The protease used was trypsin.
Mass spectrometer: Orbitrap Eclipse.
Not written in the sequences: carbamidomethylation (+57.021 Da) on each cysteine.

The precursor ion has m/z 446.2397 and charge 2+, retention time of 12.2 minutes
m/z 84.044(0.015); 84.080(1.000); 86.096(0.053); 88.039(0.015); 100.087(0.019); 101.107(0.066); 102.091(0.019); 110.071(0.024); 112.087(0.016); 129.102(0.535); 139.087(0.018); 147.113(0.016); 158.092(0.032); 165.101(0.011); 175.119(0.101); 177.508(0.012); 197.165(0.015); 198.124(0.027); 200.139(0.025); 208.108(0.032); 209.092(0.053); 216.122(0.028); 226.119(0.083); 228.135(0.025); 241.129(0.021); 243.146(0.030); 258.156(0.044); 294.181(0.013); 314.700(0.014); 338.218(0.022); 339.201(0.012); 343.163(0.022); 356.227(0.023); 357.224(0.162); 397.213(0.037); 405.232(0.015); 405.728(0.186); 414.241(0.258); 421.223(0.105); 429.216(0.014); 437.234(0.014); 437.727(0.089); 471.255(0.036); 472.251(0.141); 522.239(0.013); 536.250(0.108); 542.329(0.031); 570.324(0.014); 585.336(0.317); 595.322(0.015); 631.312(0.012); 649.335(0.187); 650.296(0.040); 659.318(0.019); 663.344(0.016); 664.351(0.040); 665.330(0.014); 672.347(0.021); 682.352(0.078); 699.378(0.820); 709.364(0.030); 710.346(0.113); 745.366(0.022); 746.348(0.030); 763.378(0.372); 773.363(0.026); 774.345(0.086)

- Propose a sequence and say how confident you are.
  KNLDVM[Oxidation]R (high)

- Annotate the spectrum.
  84.080 = K-NH3 immonium; 86.096 = L/I immonium; 88.039 = D immonium; 101.107 = a1; 112.087 = R-NH3 immonium; 158.092 = y1-NH3; 175.119 = y1; 226.119 = b2-NH3; 243.146 = b2; 258.156 = y2-CH4SO; 338.218 = b3-H2O; 339.201 = b3-NH3; 343.163 = int NLD; 356.227 = b3; 357.224 = y3-CH4SO; 414.241 = precursor-CH4SO^2; 421.223 = y3; 437.234 = precursor-H2O^2; 437.727 = precursor-NH3^2; 471.255 = b4; 472.251 = y4-CH4SO; 536.250 = y4; 542.329 = a5; 570.324 = b5; 585.336 = y5-CH4SO; 649.335 = y5; 699.378 = y6-CH4SO; 745.366 = y6-H2O; 746.348 = y6-NH3; 763.378 = y6

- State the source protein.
  Nucleolar protein 56 (TGME49_247470, A0A125YGZ7), residues 445 to 451.

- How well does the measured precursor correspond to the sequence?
  Calculated m/z 446.2395 implies an error of +0.5 ppm.

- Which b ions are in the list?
  b2, b3, b4 and b5.

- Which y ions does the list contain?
  y1, y3, y4, y5 and y6.